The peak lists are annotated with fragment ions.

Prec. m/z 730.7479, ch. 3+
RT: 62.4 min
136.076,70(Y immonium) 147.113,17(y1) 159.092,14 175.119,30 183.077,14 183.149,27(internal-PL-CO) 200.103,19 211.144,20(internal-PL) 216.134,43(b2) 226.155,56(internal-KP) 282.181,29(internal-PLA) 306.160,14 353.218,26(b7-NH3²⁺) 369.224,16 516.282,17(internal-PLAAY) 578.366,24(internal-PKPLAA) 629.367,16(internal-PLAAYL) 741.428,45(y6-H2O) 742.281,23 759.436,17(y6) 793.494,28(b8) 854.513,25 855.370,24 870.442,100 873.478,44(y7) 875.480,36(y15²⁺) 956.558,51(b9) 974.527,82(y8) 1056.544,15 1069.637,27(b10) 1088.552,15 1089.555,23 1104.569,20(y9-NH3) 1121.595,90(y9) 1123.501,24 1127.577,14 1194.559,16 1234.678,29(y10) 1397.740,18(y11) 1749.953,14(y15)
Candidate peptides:
1. SKPKPLAAYLFTNNEQLKK (confidence 0.99)
Mods: none | Molecular formula: C101H164N26O28 | Precursor error: +0.5 ppm | Intensity explained: 69% | Bonds covered: 9 of 18 | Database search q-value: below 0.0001 | Measured neutral mass: 2189.222 Da | Order taken from the database: S1-K2, P3-K4, P5-A8, N14-K18

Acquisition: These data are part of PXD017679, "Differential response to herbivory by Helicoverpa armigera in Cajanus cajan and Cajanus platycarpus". Material from Cajanus cajan was analysed. Sample conditions: material: leaf. Digest: trypsin. The experiment used Q Exactive HF as its mass spectrometer.